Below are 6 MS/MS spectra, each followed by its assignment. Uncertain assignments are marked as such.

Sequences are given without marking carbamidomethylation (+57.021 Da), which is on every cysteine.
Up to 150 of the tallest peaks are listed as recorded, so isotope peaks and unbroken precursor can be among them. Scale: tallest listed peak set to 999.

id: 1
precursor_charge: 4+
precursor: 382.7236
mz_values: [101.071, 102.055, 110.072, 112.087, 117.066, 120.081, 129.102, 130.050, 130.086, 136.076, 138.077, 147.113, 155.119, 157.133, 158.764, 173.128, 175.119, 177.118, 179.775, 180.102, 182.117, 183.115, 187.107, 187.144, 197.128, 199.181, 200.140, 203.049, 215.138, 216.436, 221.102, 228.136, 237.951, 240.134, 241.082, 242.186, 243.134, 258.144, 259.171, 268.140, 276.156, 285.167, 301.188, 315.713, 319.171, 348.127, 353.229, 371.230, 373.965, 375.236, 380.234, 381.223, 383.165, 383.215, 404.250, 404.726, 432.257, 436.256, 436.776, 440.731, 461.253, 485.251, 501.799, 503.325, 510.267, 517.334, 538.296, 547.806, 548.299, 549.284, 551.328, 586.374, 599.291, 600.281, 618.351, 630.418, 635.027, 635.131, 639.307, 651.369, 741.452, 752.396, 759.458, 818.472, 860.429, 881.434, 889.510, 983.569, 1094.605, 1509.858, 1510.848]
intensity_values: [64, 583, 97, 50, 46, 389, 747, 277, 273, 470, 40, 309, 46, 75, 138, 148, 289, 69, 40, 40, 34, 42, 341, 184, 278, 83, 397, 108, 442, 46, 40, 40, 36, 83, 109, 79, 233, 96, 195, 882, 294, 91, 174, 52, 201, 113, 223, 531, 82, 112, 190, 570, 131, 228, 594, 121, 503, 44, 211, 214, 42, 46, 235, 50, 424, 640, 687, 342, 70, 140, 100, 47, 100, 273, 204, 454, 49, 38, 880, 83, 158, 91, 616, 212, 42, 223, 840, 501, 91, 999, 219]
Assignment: QRLEEIEIIKEK (confidence 99%)
Source protein: NFX1-type zinc finger-containing protein 1 (ZNFX1, Q9P2E3)
Neutral mass: 1526.865 Da
Marked peaks: y1 (147.113) | y2 (276.156) | y3 (404.250) | y4 (517.334) | y4++ (259.171) | y5 (630.418) | y5++ (315.713) | y6 (759.458) | y6++ (380.234) | y7++ (436.776) | b2 (285.167) | y1-H2O (129.102) | y1-NH3 (130.086) | y2-H2O (258.144) | y6-H2O (741.452) | y6-H2O++ (371.230) | y8-H2O (983.569) | b2-NH3 (268.140) | b4-NH3 (510.267) | b5-NH3 (639.307) | b6-NH3 (752.396) | b7-NH3 (881.434) | b7-H2O++ (440.731) | b10-NH3++ (618.351) | a1 (101.071) | int LE-CO (215.138) | int IK (242.186) | int LE (243.134) | imm E (102.055) | imm R-NH3 (112.087)

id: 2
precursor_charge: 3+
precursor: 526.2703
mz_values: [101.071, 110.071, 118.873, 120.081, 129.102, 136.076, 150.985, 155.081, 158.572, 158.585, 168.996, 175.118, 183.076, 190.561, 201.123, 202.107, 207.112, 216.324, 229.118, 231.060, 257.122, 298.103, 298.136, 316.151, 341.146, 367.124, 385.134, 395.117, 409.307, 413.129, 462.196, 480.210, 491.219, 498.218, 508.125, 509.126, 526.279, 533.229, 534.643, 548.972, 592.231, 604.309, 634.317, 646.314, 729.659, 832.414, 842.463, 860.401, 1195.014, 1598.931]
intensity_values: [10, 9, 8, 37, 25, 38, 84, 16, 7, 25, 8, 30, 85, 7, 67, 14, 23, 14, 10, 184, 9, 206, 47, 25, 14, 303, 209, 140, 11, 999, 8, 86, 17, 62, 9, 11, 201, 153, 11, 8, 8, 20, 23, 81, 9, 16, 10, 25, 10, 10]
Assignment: AYQQILDVLDENR (confidence 90%)
Source protein: Mitochondrial fission factor (MFF, Q9GZY8)
Neutral mass: 1575.789 Da
Marked peaks: y1 (175.118) | y4 (533.229) | y5 (646.314) | y7 (860.401) | b4 (491.219) | b5 (604.309) | b7 (832.414) | a2 (207.112) | imm Q (101.071) | imm Y (136.076)

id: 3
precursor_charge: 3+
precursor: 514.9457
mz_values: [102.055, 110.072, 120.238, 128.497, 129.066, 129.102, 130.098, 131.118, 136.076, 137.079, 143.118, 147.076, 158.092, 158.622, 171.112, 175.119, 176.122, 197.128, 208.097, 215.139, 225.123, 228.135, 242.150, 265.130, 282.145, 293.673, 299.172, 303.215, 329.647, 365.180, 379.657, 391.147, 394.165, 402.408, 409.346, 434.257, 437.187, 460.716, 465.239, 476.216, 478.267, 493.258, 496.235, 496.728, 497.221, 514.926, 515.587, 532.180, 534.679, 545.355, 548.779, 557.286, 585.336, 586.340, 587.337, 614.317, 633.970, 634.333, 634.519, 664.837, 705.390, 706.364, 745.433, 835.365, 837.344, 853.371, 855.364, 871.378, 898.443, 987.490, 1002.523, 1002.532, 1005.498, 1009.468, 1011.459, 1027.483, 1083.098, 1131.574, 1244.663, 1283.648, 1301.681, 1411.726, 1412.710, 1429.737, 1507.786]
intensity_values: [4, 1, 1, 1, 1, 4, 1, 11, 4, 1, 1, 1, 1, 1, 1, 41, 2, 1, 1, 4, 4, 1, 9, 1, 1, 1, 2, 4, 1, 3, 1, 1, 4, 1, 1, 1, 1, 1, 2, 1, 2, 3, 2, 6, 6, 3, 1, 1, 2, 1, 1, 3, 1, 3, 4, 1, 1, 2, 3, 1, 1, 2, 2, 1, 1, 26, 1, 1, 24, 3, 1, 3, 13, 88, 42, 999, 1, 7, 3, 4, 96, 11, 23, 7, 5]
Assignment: LQGLEQEAENKKR (confidence 60%)
Neutral mass: 1541.815 Da
Marked peaks: y1 (175.119) | y2 (303.215) | y4 (545.355) | y6 (745.433) | y8 (1002.532) | y9 (1131.574) | y10 (1244.663) | y11 (1301.681) | y12 (1429.737) | b2 (242.150) | b3 (299.172) | y1-NH3 (158.092) | y8-NH3++ (493.258) | y9-H2O++ (557.286) | y10-NH3++ (614.317) | y11-H2O (1283.648) | y12-H2O (1411.726) | y12-NH3 (1412.710) | y12-H2O++ (706.364) | b2-NH3 (225.123) | b3-NH3 (282.145) | imm E (102.055) | y1 M+1 (176.122)

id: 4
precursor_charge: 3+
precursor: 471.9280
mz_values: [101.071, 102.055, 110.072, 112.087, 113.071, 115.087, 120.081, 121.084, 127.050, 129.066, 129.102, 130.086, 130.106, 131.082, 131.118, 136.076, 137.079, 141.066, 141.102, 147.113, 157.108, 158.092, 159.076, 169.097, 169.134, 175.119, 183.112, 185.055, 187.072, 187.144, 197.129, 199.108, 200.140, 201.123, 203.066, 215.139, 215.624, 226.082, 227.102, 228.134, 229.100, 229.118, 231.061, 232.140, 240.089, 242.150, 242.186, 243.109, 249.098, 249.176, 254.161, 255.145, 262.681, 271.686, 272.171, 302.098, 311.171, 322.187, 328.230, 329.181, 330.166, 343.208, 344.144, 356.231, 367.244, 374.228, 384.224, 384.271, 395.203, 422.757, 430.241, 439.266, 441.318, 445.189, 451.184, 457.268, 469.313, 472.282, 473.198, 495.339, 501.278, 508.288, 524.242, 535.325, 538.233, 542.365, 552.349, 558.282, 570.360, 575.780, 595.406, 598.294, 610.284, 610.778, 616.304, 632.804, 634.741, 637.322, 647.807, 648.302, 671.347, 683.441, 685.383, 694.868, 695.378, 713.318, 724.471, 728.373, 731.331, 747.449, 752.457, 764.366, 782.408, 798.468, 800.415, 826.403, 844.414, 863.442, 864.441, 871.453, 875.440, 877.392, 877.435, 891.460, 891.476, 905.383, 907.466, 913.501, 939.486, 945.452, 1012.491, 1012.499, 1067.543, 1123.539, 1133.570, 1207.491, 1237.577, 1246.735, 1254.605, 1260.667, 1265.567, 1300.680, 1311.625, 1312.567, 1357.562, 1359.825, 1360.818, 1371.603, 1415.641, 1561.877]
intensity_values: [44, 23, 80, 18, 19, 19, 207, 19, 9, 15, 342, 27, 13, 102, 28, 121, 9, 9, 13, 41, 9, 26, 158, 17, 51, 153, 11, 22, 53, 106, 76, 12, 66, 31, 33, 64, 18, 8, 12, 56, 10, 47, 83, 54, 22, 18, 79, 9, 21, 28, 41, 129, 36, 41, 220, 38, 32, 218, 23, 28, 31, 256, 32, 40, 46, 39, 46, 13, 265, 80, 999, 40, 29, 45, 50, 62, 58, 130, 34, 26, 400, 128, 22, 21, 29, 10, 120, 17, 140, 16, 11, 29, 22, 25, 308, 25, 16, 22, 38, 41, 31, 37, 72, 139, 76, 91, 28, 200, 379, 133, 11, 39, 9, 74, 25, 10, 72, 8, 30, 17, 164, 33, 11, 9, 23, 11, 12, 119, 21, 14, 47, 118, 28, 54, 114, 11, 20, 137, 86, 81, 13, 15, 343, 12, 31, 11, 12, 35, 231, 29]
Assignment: LKNITLDDASAPR (confidence 99%)
Source protein: Cold shock domain-containing protein E1 (CSDE1, O75534)
Neutral mass: 1412.762 Da
Marked peaks: y1 (175.119) | y2 (272.171) | y3 (343.208) | y4 (430.241) | y4++ (215.624) | y5 (501.278) | y6 (616.304) | y7 (731.331) | y8 (844.414) | y12 (1300.680) | b2 (242.186) | b3 (356.231) | b4 (469.313) | b5 (570.360) | b6 (683.441) | b7 (798.468) | b8 (913.501) | y1-H2O (157.108) | y1-NH3 (158.092) | y2-H2O (254.161) | y2-NH3 (255.145) | y6-H2O (598.294) | y7-H2O (713.318) | y8-H2O (826.403) | b5-H2O (552.349) | a3 (328.230) | a4 (441.318) | a5 (542.365) | int DDA (302.098) | int NIT-H2O (311.171) | int NIT (329.181) | int TLD (330.166) | int LDD (344.144) | int TLDD (445.189) | imm R-NH3 (112.087)

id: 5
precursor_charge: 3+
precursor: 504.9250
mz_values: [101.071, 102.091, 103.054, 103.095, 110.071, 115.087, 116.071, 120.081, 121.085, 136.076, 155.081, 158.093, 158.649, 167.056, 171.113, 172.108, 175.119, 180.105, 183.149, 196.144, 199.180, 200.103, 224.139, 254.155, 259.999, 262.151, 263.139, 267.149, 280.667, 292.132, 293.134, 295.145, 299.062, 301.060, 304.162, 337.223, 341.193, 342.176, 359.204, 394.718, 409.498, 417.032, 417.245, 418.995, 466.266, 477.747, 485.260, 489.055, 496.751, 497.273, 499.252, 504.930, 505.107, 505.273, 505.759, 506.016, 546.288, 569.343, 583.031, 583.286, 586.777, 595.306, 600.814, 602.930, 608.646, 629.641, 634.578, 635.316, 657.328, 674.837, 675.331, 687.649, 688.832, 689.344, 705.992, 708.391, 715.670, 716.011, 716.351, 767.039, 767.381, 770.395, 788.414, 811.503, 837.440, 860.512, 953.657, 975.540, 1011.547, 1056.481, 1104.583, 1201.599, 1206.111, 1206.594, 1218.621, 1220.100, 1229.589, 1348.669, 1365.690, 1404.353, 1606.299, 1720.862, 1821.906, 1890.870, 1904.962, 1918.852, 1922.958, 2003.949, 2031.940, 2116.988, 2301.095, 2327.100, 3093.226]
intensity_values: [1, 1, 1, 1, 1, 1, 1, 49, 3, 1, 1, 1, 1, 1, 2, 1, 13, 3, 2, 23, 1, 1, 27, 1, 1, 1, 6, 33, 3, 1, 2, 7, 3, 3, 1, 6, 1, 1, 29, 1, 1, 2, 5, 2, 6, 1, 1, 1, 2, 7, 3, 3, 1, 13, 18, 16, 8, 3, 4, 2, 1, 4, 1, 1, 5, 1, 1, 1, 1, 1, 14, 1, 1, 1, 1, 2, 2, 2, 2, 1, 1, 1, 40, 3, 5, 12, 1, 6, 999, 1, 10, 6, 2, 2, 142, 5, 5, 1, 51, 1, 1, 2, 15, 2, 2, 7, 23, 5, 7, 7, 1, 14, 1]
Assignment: FFNEDGVIRPYR (confidence 90%)
Source protein: Intermembrane lipid transfer protein VPS13A (VPS13A, Q96RL7)
Neutral mass: 1511.753 Da
Marked peaks: y1 (175.119) | y7 (860.512) | y8 (975.540) | y9 (1104.583) | y10 (1218.621) | y11 (1365.690) | b2 (295.145) | y1-NH3 (158.093) | y10-NH3 (1201.599) | y10-H2O++ (600.814) | y11-NH3 (1348.669) | y11-NH3++ (674.837) | a2 (267.149) | precursor-NH3+++ (499.252) | imm F (120.081) | imm Y (136.076) | imm F M+1 (121.085)

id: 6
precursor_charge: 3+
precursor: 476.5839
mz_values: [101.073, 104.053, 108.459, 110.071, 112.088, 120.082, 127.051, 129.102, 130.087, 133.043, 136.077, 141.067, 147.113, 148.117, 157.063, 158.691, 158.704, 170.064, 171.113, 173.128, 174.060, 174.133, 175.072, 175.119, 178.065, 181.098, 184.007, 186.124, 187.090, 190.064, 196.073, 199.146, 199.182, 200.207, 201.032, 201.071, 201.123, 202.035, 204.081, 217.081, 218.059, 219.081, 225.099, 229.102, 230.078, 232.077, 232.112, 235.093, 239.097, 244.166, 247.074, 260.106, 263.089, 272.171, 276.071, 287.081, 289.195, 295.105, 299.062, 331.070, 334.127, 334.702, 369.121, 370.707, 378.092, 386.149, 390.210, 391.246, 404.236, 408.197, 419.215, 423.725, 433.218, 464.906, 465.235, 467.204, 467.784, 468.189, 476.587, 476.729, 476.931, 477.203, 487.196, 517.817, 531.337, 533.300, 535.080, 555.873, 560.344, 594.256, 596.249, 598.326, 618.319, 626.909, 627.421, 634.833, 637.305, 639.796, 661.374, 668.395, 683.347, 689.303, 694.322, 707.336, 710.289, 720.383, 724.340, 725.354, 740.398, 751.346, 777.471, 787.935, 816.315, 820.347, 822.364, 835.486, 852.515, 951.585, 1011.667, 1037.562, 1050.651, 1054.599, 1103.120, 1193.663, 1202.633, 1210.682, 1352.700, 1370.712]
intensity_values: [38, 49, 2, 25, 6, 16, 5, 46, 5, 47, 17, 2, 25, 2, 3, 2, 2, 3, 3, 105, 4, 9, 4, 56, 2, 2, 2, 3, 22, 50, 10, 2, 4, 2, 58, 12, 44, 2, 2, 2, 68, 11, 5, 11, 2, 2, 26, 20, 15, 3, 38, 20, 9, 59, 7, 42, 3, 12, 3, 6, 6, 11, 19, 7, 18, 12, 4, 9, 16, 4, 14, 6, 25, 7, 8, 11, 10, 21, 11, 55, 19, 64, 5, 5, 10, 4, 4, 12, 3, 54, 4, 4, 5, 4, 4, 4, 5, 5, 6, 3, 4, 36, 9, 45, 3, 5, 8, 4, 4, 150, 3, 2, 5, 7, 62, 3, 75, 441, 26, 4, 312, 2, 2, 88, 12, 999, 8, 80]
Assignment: GCCVVALHSLRR (confidence 99%)
Source protein: Syntabulin (SYBU, Q9NX95)
Neutral mass: 1426.730 Da
Marked peaks: y1 (175.119) | y4 (531.337) | y5 (668.395) | y5++ (334.702) | y6++ (391.246) | y7 (852.515) | y8 (951.585) | y9 (1050.651) | y10 (1210.682) | y10+++ (404.236) | y11 (1370.712) | b2 (218.059) | b3 (378.092) | y7-NH3 (835.486) | y8-NH3++ (467.784) | y10-NH3 (1193.663) | y11-H2O (1352.700) | a2 (190.064) | precursor+++ (476.587) | int VA (171.113) | int SL-CO (173.128) | int VV (199.146) | int SL (201.123) | int HS (225.099) | int CV-CO (232.112) | int CV (260.106) | imm H (110.071) | imm R-NH3 (112.088) | imm C(cam) (133.043) | int SL-CO M+1 (174.133)

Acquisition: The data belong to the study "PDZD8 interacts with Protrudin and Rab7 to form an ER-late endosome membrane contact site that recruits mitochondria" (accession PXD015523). The sample material stems from Homo sapiens. The study identifies interaction partners of the ER protein PDZD8 and of Protrudin (ZFYVE27) to characterise an ER–late endosome membrane contact site. Endogenous proteins were immunoprecipitated from crosslinked HCT116 cells with anti-PDZD8 or anti-Protrudin antibodies, or without antibody as control, in three biological replicates each, and analysed by label-free mass spectrometry. DSP-crosslinked HCT116 lysates; antibody pull-down on protein G magnetic beads, on-column trypsin digestion, C18 StageTips; 50 cm PepMap column, 140 min gradient, Q Exactive Plus, data-dependent top-10 HCD; MaxQuant/Andromeda peak lists. The proteins were cleaved with trypsin. Mass spectrometer used: Q Exactive Plus. Where isotope peaks gave a fragment's charge, it was converted to its singly charged m/z.